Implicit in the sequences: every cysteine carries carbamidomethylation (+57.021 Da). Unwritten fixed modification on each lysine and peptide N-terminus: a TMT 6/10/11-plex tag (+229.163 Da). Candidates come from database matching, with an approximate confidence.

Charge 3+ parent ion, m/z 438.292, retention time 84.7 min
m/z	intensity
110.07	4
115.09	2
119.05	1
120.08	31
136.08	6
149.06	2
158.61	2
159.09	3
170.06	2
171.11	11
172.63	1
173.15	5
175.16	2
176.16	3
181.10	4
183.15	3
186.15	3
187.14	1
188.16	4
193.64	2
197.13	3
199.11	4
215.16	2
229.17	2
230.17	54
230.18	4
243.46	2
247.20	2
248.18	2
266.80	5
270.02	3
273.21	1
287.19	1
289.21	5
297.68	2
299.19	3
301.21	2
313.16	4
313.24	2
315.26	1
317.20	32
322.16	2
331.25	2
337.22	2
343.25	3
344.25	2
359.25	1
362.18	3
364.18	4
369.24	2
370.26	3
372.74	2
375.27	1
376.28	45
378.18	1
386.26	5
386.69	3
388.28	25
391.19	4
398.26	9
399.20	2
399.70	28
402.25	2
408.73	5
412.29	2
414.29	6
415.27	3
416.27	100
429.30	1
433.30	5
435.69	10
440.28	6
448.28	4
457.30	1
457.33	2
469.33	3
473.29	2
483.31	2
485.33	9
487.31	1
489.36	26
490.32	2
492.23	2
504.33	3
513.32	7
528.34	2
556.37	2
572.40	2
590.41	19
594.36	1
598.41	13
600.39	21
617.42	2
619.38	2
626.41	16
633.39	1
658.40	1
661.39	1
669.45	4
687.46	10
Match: SVPLPTLK (confident)
Calculated monoisotopic mass: 1311.8532 Da; Share of listed intensity explained: 59%; From protein: TOX high mobility group box family member 4 (TOX4, O94842); Protein positions: 495-502; Protein's organism: Homo sapiens; Stretches of unproven order: none
Matched peaks: 376.28 is y1, 489.36 is y2, 590.41 is y3, 687.46 is y4, 317.20 is b1, 416.27 is b2, 513.32 is b3, 626.41 is b4, 359.25 is y1-NH3, 572.40 is y3-H2O, 287.19 is y3-NH3++, 669.45 is y4-H2O, 490.32 is y7-NH3++, 398.26 is b2-H2O, 289.21 is a1, 388.28 is a2, 485.33 is a3, 598.41 is a4, 171.11 is int(PT-CO), 181.10 is int(PT-H2O), 197.13 is int(VP), 199.11 is int(PT), 230.17 is whole tag

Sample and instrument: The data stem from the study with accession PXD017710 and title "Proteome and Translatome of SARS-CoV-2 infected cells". The sample derives from Homo sapiens. Sample details: run type: fraction series; material: cells; fraction: 7. enzyme=trypsin. MS2 spectra: HCD, acquired on Q Exactive HF.